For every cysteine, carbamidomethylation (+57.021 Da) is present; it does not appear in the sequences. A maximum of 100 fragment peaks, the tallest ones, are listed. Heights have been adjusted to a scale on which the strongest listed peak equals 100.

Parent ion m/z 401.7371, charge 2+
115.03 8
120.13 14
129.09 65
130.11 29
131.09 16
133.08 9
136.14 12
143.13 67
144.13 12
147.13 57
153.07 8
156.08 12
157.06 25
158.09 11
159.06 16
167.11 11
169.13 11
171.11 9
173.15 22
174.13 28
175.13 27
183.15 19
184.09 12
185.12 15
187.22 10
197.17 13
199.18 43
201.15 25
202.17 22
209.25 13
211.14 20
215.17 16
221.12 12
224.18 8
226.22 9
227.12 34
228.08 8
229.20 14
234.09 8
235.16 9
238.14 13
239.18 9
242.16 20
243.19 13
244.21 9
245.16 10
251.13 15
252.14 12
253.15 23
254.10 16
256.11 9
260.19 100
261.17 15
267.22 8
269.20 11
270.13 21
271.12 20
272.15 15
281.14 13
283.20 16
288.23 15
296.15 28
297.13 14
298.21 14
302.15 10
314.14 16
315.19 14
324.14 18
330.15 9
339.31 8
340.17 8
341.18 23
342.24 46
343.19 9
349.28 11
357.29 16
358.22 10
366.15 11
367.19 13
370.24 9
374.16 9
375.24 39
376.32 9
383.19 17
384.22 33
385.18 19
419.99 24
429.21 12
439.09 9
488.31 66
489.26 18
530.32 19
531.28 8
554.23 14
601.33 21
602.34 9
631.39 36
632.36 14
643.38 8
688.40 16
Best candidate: NSLLN(deam)IK (very high)
PTMs: deamidation on N5
Formula: C35H63N9O12
Theoretical neutral mass: 801.4596 Da
Error: +0.0 ppm
Matched intensity: 25%
Cleavages seen: 6 of 6
Order not fixed by the main ion series: none
Ions assigned: 129.09 -> y1-H2O, 147.13 -> y1, 174.13 -> a2, 242.16 -> y2-H2O, 260.19 -> y2, 315.19 -> b3, 375.24 -> y3, 376.32 -> y3 M+1, 488.31 -> y4, 489.26 -> y4 M+1, 601.33 -> y5, 602.34 -> y5 M+1, 688.40 -> y6

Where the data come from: Organism of origin: Plasmodium berghei anka. Sample conditions: strain: ANKA. Fragment tolerance: 0.5 m/z.